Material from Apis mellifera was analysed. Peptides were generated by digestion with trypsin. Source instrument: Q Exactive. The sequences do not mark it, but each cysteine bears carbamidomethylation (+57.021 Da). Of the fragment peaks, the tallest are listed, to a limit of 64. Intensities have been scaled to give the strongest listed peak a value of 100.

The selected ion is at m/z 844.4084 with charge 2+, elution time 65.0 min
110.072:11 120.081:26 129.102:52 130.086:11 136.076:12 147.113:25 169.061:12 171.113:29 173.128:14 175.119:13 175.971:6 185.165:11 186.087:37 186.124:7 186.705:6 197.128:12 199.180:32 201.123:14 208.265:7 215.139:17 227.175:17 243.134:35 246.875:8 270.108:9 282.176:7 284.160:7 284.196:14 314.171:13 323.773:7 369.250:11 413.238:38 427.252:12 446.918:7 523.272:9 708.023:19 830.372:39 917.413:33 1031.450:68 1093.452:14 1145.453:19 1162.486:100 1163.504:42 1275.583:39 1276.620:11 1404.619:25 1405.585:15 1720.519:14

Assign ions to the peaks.
175.119 y1 +R, 523.272 y5, 830.372 y8 +GYS, 917.413 y9 +S, 1031.450 y10 +N, 1162.486 y11 +M, 1275.583 y12 +I, 1404.619 y13 +E, 171.113 b2 +VA, 284.196 b3 +I, 413.238 b4 +E, 1145.453 y11-17, 215.139 int(IE-28), 243.134 int(IE), 314.171 int(AIE), 427.252 int(AIEI), 120.081 F immonium, 136.076 Y immonium

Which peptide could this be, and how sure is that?
VAIEIMNSGYSFGSGR
Probability: 99%

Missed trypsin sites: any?
Zero.

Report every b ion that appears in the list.
b2, b3 and b4.